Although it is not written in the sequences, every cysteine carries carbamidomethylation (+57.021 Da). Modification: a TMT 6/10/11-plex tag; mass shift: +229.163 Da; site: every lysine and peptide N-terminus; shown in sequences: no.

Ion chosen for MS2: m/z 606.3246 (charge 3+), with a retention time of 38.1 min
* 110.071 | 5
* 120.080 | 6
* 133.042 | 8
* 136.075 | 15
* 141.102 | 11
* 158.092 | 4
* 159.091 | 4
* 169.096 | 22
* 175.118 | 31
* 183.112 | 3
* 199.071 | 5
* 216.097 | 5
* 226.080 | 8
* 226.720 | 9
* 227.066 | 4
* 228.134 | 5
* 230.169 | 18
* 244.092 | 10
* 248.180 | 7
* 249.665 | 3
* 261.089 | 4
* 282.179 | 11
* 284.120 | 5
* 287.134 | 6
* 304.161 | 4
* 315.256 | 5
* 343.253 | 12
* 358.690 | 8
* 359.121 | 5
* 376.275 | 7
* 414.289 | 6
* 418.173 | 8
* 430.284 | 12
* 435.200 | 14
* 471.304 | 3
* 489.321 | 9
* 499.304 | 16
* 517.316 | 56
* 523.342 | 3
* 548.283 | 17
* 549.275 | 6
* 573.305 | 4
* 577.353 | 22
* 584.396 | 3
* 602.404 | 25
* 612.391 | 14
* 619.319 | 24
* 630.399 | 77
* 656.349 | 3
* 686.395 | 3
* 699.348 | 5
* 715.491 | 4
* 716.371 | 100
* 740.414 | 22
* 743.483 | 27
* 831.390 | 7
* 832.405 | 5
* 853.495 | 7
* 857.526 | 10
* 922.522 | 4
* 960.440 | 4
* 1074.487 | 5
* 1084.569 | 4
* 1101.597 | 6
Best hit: LSSLLNEDPAIMER 99%
Chemical formula: C75[13C]4H134N19[15N]O26S
Calculated monoisotopic mass: 1815.9603 Da
Matched intensity: 78%
Backbone bonds with an ion: 12 of 13
Neutral mass: 1815.952 Da
Order not shown by the fragments: E7-D8
Assignments: internal-PA-CO (141.102), y1-NH3 (158.092), internal-PA (169.096), y1 (175.118), internal-NE-CO (216.097), internal-NE-H2O (226.080), internal-LN (228.134), whole tag (230.169), internal-NE (244.092), internal-ME (261.089), internal-PAI (282.179), internal-DPA (284.120), y2-NH3 (287.134), y2 (304.161), a1 (315.256), b1 (343.253), y6^2+ (358.690), internal-NED (359.121), y3-NH3 (418.173), b2 (430.284), y3 (435.200), a3 (489.321), b3-H2O (499.304), b3 (517.316), y4 (548.283), a4 (602.404), b4-H2O (612.391), y5 (619.319), b4 (630.399), y6-NH3 (699.348), a5 (715.491), y6 (716.371), b5 (743.483), b6 (857.526), y8 (960.440), y9 (1074.487), b8-NH3 (1084.569), b8 (1101.597)

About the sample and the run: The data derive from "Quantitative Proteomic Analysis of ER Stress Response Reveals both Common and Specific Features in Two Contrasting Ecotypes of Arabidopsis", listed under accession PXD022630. The origin of the sample is Arabidopsis thaliana. Experimental condition: material: whole seedlings. The peptides come from proteins digested with trypsin. Setup: Q Exactive, HCD.